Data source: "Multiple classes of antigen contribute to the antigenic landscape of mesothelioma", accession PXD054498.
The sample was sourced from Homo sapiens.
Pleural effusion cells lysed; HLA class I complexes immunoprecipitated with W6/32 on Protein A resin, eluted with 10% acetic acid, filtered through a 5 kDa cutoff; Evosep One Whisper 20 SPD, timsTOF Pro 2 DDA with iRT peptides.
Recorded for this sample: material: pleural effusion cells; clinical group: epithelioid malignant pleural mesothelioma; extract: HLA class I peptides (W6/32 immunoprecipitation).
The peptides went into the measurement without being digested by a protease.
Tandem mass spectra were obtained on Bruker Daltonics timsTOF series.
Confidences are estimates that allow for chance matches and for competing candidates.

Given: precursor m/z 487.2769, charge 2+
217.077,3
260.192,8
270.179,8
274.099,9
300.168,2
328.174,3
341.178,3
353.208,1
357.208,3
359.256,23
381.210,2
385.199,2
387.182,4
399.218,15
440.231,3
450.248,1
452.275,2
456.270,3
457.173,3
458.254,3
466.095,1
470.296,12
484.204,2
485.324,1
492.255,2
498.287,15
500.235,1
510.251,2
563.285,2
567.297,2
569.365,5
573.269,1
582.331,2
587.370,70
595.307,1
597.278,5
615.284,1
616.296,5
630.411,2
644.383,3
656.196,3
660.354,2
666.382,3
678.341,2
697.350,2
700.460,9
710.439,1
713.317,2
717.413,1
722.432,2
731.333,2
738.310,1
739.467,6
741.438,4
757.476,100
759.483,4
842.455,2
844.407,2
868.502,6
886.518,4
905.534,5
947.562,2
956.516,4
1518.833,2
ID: SEGIVEVKL - 99%
Mods: none | Error: -10.2 ppm | Matched intensity: 72% | Backbone bonds with an ion: 7 of 8 | Taxon: Homo sapiens | Neutral mass: 972.539 Da | Order not fixed by the main ion series: V5-E6
Interpreted peaks: 260.192: y2 | 359.256: y3 | 587.370: y5 | 700.460: y6 | 757.476: y7 | 886.518: y8 | 217.077: b2 | 274.099: b3 | 387.182: b4 | 615.284: b6 | 842.455: b8 | 470.296: y4-H2O | 569.365: y5-H2O | 739.467: y7-H2O | 868.502: y8-H2O | 597.278: b6-H2O | 270.179: int GIV | 357.208: int EVK | 399.218: int EGIV | 456.270: int VEVK